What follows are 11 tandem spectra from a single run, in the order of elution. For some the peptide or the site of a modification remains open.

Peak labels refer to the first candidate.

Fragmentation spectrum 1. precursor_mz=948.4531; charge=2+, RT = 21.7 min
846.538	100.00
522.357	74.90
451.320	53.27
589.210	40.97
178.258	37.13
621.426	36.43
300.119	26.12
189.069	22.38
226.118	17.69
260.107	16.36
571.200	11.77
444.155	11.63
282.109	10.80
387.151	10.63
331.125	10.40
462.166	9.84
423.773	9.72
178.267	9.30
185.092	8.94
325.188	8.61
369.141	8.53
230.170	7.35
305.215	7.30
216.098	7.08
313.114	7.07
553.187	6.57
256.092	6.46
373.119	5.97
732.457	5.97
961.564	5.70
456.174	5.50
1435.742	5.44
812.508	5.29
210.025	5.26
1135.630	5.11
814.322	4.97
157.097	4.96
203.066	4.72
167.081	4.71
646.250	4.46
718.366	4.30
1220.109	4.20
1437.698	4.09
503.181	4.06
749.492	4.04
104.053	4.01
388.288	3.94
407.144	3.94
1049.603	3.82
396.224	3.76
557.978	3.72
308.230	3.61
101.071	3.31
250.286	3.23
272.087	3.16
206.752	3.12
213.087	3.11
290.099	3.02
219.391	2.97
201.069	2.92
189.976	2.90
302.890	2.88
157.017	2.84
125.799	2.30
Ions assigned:
- 451.320: y1
- 522.357: y2
- 621.426: y3
- 846.538: y5
- 961.564: y6
- 1135.630: y8
- 189.069: b2
- 260.107: b3
- 462.166: b5
- 646.250: b7
- 732.457: y4-17
- 444.155: b5-18
- 157.097: int PS-28
- 167.081: int PS-18
- 185.092: int PS
- 203.066: int SD
- 213.087: int DP
- 216.098: int GAS
- 226.118: int PQ
- 272.087: int SDS-18
- 282.109: int SDP-18
- 290.099: int SDS
- 300.119: int SDP
- 325.188: int PQV
- 331.125: int GASD
- 387.151: int SDPS
- 396.224: int PQVA
- 589.210: int PSDSSD
- 101.071: Imm-Q
- 104.053: Imm-M
- 305.215: intact tag
Candidates, best first:
1. MGASDPSDSSDPQVAK[TMTpro], 99%
Calculated monoisotopic mass: 1894.8903 Da
Backbone bonds with an ion: 10 of 15
Protein match: Titin (Ttn, A2ASS6)
Measured neutral mass: 1894.892 Da

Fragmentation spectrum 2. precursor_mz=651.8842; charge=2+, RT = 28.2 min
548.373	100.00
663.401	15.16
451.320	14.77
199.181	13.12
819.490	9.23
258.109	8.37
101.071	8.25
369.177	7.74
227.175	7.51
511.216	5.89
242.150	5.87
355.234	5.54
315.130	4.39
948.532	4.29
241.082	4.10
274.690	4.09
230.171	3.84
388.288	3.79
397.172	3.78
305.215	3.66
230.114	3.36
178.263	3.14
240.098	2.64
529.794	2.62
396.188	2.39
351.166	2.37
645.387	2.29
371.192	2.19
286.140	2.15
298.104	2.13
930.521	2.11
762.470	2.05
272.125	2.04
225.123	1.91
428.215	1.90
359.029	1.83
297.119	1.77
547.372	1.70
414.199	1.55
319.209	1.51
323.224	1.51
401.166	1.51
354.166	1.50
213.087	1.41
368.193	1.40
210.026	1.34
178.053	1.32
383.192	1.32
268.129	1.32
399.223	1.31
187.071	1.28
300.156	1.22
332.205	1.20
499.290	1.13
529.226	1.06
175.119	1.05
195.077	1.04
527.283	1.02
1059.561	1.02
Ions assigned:
- 451.320: y1
- 548.373: y2
- 663.401: y3
- 762.470: y4
- 819.490: y5
- 948.532: y6
- 227.175: b2
- 355.234: b3
- 645.387: y3-18
- 930.521: y6-18
- 1059.561: y7-17
- 529.794: y7-18^2+
- 199.181: a2
- 187.071: int EG
- 213.087: int DP
- 230.114: int QE-28
- 240.098: int QE-18
- 242.150: int LQ
- 258.109: int QE
- 268.129: int EGV-18
- 272.125: int GVD
- 286.140: int EGV
- 297.119: int QEG-18
- 315.130: int QEG
- 369.177: int GVDP
- 371.192: int LQE
- 401.166: int EGVD
- 414.199: int QEGV
- 428.215: int LQEG
- 101.071: Imm-Q
- 305.215: intact tag
Candidates, best first:
1. ILQEGVDPK[TMTpro], 99%
Calculated monoisotopic mass: 1301.7516 Da
Backbone bonds with an ion: 7 of 8
Protein match: Trifunctional enzyme subunit alpha, mitochondrial (Hadha, Q8BMS1)
Measured neutral mass: 1301.754 Da

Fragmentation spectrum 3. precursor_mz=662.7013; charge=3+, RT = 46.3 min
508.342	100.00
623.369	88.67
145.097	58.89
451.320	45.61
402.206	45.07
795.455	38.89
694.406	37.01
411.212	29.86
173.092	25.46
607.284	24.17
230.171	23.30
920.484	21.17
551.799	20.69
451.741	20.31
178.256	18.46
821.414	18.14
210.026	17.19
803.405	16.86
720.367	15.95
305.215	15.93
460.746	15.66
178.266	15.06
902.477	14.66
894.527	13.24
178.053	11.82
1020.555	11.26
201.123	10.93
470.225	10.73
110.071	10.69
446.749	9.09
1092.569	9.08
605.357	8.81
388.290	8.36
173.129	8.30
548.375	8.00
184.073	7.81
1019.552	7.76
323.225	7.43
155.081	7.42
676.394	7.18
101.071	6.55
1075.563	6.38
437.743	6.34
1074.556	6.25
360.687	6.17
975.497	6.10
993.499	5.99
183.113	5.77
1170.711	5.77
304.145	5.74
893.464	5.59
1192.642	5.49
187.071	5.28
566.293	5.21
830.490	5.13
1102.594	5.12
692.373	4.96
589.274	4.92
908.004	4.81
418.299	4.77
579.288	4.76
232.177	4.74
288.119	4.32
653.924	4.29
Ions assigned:
- 451.320: y1
- 508.342: y2
- 623.369: y3
- 694.406: y4
- 795.455: y5
- 894.527: y6
- 173.092: b2
- 993.499: b10
- 1092.569: b11
- 605.357: y3-18
- 676.394: y4-18
- 155.081: b2-18
- 975.497: b10-18
- 1074.556: b11-18
- 145.097: a2
- 173.129: int SL-28
- 183.113: int SL-18
- 187.071: int AD
- 201.123: int SL
- 288.119: int TAD
- 470.225: int PGSLD
- 607.284: int PGSLDH
- 110.071: Imm-H
- 305.215: intact tag
- 1075.563: b11-18 13C
Candidates, best first:
1. TAPGSLDHITVVTADGK[TMTpro], 99%
Calculated monoisotopic mass: 1985.0754 Da
Backbone bonds with an ion: 8 of 16
Protein match: Ribosome-recycling factor, mitochondrial (Mrrf, Q9D6S7)
Measured neutral mass: 1985.082 Da

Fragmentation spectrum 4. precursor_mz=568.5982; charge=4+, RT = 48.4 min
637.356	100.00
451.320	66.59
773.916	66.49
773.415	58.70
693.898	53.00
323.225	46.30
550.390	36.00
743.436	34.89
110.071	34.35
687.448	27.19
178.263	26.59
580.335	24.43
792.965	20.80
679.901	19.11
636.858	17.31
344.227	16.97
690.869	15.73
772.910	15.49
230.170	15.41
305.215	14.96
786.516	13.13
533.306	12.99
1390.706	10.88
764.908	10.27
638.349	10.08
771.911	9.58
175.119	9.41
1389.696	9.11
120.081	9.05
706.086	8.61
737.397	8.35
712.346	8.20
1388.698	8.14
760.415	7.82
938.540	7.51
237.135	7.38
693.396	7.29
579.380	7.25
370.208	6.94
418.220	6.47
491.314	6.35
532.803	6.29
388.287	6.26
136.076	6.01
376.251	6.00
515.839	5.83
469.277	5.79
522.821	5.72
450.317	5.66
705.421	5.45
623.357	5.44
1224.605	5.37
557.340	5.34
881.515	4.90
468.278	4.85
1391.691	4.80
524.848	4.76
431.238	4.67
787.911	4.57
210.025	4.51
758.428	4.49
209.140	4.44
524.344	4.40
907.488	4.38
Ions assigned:
- 451.320: y1
- 550.390: y2
- 687.448: y3
- 344.227: y3^2+
- 786.516: y4
- 522.821: b4^2+
- 580.335: b5^2+
- 637.356: b6^2+
- 693.898: b7^2+
- 743.436: b8^2+
- 792.965: b9^2+
- 209.140: int VH-28
- 237.135: int VH
- 110.071: Imm-H
- 136.076: Imm-Y
- 305.215: intact tag
Candidates, best first:
1. [TMTpro]-K[TMTpro]GSYN[Deamidated]NIVVHVK[TMTpro], 95%
Calculated monoisotopic mass: 2270.3568 Da
Backbone bonds with an ion: 8 of 11
Protein match: Laminin subunit alpha-2 (Lama2, Q60675)
Measured neutral mass: 2270.364 Da

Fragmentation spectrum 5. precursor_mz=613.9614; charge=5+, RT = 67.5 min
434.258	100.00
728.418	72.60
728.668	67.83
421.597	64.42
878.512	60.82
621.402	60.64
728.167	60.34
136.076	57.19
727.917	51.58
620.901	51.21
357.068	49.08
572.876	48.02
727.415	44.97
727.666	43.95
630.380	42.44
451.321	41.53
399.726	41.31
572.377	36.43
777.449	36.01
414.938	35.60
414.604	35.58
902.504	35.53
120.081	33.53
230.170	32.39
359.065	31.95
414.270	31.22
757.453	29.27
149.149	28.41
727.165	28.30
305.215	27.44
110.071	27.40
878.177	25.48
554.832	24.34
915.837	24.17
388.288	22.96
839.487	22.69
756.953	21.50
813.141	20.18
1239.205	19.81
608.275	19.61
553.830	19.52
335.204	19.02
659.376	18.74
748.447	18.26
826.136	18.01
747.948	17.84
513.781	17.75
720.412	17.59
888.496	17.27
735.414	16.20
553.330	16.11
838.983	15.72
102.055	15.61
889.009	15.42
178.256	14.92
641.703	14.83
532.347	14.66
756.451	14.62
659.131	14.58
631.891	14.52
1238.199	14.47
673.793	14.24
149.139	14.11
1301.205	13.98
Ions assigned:
- 451.321: y1
- 572.377: y4^2+
- 620.901: y5^2+
- 414.270: y5^3+
- 641.703: y11^3+
- 878.177: y17^3+
- 434.258: b1
- 630.380: b3
- 777.449: b4
- 756.451: b11^2+
- 102.055: Imm-E
- 120.081: Imm-F
- 136.076: Imm-Y
- 305.215: intact tag
- 414.604: y5^3+ 13C
- 414.938: y5^3+ 13C2
- 572.876: y4^2+ 13C
- 621.402: y5^2+ 13C
- 756.953: b11^2+ 13C
- 757.453: b11^2+ 13C2
- 878.512: y17^3+ 13C
Candidates, best first:
1. [TMTpro]-EPVFIPRPGITYEPPK[TMTpro]YK[TMTpro] + a sodium ion in place of a proton (+21.982 Da) (site open), 40%
Measured neutral mass: 3064.771 Da

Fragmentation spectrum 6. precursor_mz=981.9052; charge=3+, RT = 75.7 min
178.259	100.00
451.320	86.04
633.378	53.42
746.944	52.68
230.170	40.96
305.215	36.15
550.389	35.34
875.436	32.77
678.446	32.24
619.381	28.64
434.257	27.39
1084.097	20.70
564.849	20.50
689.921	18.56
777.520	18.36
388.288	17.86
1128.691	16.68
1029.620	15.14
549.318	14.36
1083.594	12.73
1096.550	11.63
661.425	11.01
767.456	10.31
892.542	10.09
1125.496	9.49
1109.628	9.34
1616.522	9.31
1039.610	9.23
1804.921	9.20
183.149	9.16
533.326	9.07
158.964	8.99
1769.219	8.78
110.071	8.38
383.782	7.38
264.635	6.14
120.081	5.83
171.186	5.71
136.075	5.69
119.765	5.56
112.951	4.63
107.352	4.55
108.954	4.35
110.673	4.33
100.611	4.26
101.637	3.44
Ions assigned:
- 451.320: y1
- 550.389: y2
- 678.446: y3
- 777.520: y4
- 892.542: y5
- 1039.610: y6
- 434.257: b1
- 1029.620: b3
- 1128.691: b4
- 564.849: b4^2+
- 633.378: b5^2+
- 689.921: b6^2+
- 746.944: b7^2+
- 1083.594: b13^2+
- 661.425: y3-17
- 110.071: Imm-H
- 120.081: Imm-F
- 136.075: Imm-Y
- 305.215: intact tag
- 1084.097: b13^2+ 13C
Candidates, best first:
1. [TMTpro]-EYK[TMTpro]VHINPNSLFDVQVK[TMTpro] at M+1, 98%
Calculated monoisotopic mass: 2941.6847 Da
Backbone bonds with an ion: 12 of 16
Measured neutral mass: 2942.694 Da (M+1 peak)

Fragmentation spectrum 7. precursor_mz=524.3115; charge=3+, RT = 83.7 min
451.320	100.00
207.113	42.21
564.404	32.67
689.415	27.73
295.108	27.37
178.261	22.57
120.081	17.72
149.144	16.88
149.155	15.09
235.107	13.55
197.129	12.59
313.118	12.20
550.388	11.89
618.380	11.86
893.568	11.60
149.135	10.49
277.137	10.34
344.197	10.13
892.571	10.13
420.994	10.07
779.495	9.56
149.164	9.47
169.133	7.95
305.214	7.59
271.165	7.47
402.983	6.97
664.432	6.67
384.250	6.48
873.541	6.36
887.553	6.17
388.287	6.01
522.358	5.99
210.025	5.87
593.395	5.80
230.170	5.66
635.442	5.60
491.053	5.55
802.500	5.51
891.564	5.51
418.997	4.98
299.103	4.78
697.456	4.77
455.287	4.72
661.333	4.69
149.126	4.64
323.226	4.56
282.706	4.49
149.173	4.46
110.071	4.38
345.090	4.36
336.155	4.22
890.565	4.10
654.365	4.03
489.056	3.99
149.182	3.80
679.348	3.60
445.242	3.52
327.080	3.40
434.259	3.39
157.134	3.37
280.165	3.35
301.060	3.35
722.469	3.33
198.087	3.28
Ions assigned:
- 451.320: y1
- 564.404: y2
- 282.706: y2^2+
- 635.442: y3
- 722.469: y4
- 779.495: y5
- 892.571: y6
- 235.107: b2
- 336.155: b3
- 679.348: b6
- 661.333: b6-18
- 207.113: a2
- 169.133: int PV-28
- 197.129: int PV
- 344.197: int PVF
- 445.242: int FTPV
- 120.081: Imm-F
- 305.214: intact tag
Candidates, best first:
1. SFTPVFLGSALK[TMTpro], 99%
Calculated monoisotopic mass: 1569.9091 Da
Backbone bonds with an ion: 8 of 11
Protein match: Elongation factor G, mitochondrial (Gfm1, Q8K0D5)
Measured neutral mass: 1569.913 Da

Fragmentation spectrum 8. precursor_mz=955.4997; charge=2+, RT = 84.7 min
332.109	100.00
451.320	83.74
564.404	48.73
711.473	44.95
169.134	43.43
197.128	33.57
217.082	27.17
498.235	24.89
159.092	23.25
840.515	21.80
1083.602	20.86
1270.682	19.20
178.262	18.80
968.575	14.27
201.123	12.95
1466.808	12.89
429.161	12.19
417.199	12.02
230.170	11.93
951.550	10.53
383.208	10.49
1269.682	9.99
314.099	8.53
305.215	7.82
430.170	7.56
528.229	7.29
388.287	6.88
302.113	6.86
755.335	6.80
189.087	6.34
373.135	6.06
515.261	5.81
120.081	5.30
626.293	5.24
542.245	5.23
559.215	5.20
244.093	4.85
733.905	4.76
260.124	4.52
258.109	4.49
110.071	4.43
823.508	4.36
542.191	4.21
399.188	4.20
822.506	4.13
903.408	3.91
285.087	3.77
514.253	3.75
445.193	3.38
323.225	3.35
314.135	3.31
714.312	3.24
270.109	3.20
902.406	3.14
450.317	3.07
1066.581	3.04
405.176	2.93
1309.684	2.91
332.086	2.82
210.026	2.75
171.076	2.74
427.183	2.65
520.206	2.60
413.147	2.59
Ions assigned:
- 451.320: y1
- 564.404: y2
- 711.473: y3
- 840.515: y4
- 968.575: y5
- 1083.602: y6
- 1269.682: y7
- 217.082: b2
- 332.109: b3
- 445.193: b4
- 542.245: b5
- 822.506: y4-18
- 951.550: y5-17
- 1066.581: y6-17
- 314.099: b3-18
- 427.183: b4-18
- 189.087: a2
- 417.199: a4
- 514.253: a5
- 169.134: int PV-28
- 197.128: int PV
- 244.093: int DQ
- 258.109: int QE
- 302.113: int WD
- 373.135: int DQE
- 383.208: int PVW
- 405.176: int QEF
- 430.170: int WDQ
- 498.235: int PVWD
- 520.206: int DQEF
- 559.215: int WDQE
- 626.293: int PVWDQ
- 755.335: int PVWDQE
- 120.081: Imm-F
- 159.092: Imm-W
- 305.215: intact tag
- 823.508: y4-18 13C
Candidates, best first:
1. TDDIPVWDQEFLK[TMTpro], 99%
Calculated monoisotopic mass: 1908.9794 Da
Backbone bonds with an ion: 11 of 12
Protein match: S-phase kinase-associated protein 1 (Skp1, Q9WTX5)
Measured neutral mass: 1908.985 Da

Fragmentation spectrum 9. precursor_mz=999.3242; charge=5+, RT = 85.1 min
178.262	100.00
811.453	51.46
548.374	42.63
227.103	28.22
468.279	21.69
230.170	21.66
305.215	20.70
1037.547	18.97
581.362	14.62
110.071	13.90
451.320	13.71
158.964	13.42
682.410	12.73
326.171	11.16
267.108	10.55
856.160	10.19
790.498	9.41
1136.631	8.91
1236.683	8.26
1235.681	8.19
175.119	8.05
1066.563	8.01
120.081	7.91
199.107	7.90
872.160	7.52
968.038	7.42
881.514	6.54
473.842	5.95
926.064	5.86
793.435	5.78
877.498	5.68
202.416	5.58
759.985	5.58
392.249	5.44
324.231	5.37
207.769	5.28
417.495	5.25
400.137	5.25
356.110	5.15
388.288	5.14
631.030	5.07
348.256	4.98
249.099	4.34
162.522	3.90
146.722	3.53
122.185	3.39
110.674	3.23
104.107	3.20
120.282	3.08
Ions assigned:
- 451.320: y1
- 548.374: y2
- 790.498: y4
- 468.279: b1
- 581.362: b2
- 682.410: b3
- 811.453: b4
- 1037.547: b6
- 1235.681: b8
- 793.435: b4-18
- 326.171: int PEV
- 110.071: Imm-H
- 120.081: Imm-F
- 305.215: intact tag
- 1236.683: b8 13C
Candidates, best first:
1. [TMTpro]-YITEPEVVFEEHEVNEDIRPM[Oxidation]TAFESDK[TMTpro]EIELPK[TMTpro] at M+1, 65%
2. [TMTpro]-YITEPEVVFEEH[Oxidation]EVNEDIRPMTAFESDK[TMTpro]EIELPK[TMTpro] at M+1, 10%
3. [TMTpro]-YITEPEVVFEEHEVNEDIRP[Oxidation]MTAFESDK[TMTpro]EIELPK[TMTpro] at M+1, 5%
Protein match: G-rich sequence factor 1 (Grsf1, Q8C5Q4)
Measured neutral mass: 4991.585 Da (M+1 peak)

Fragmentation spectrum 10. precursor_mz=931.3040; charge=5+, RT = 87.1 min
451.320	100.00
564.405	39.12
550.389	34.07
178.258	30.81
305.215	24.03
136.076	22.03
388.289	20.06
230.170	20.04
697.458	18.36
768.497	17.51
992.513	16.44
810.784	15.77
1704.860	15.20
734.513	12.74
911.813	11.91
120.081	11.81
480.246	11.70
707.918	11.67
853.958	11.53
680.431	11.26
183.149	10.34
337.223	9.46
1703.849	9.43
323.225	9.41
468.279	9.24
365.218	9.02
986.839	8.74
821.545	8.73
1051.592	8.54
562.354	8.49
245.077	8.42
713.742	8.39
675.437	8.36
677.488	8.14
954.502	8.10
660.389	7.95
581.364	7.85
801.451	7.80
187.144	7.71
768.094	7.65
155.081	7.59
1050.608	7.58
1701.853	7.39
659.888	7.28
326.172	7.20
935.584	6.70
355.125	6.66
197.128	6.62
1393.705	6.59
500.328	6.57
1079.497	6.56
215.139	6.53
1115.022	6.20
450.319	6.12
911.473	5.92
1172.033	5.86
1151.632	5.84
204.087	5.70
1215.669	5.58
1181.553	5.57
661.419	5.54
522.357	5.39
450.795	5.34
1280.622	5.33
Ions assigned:
- 451.320: y1
- 564.405: y2
- 677.488: y3
- 734.513: y4
- 821.545: y5
- 935.584: y6
- 1050.608: y7
- 707.918: y11^2+
- 450.795: b2^2+
- 500.328: b3^2+
- 659.888: b6^2+
- 853.958: b9^2+
- 713.742: b10^3+
- 1151.632: b11^2+
- 768.094: b11^3+
- 1215.669: b12^2+
- 810.784: b12^3+
- 911.813: b15^3+
- 954.502: b16^3+
- 992.513: b17^3+
- 155.081: int PG
- 326.172: int PID
- 365.218: int PGPI
- 480.246: int PGPID
- 120.081: Imm-F
- 136.076: Imm-Y
- 305.215: intact tag
- 660.389: b6^2+ 13C
Candidates, best first:
1. [TMTpro]-K[TMTpro]YVGFDSWDK[TMTpro]YQMGDQNVYPGPIDNSGLLK[TMTpro] at M+1, 95%
Calculated monoisotopic mass: 4650.4575 Da
Backbone bonds with an ion: 18 of 29
Protein match: Ubiquitin carboxyl-terminal hydrolase 15 (Usp15, Q8R5H1)
Measured neutral mass: 4651.484 Da (M+1 peak)

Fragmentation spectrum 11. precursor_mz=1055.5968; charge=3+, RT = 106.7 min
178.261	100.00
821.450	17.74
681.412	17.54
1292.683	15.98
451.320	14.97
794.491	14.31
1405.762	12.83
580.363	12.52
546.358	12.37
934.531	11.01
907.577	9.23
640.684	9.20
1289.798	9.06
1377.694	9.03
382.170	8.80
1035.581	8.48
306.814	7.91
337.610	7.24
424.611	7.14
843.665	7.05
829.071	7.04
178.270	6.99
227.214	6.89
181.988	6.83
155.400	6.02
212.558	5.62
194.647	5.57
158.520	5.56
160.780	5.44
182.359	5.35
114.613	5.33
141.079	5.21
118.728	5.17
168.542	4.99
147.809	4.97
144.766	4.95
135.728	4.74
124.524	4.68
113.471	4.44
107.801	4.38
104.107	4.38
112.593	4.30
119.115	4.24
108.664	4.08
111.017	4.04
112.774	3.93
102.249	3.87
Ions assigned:
- 451.320: y1
- 580.363: y2
- 681.412: y3
- 794.491: y4
- 907.577: y5
- 1289.798: y9
- 546.358: b2
- 821.450: b4
- 934.531: b5
- 1035.581: b6
- 1292.683: b8
- 1405.762: b9
Candidates, best first:
1. [TMTpro]-QIGW[Dioxidation]LTEQLPSGGTAPTLALLTEK[TMTpro], 85%
Calculated monoisotopic mass: 3163.7626 Da
Backbone bonds with an ion: 12 of 23
Protein match: Alpha-1-syntrophin (Snta1, Q61234)
Measured neutral mass: 3163.769 Da

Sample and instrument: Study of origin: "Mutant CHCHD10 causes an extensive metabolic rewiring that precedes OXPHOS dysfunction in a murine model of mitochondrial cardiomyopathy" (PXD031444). In terms of species, the sample is from Mus musculus. The study asks how mutant CHCHD10 drives metabolic rewiring and the mitochondrial integrated stress response in the heart before bioenergetic failure. Heart tissue from CHCHD10 knock-in mutant mice and wild-type controls was profiled by proteomics. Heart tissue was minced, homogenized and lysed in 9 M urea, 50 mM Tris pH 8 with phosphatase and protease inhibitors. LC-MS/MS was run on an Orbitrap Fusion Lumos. Experimental condition: material: heart. Proteolytic enzyme: trypsin. Measured on Orbitrap Fusion Lumos (HCD).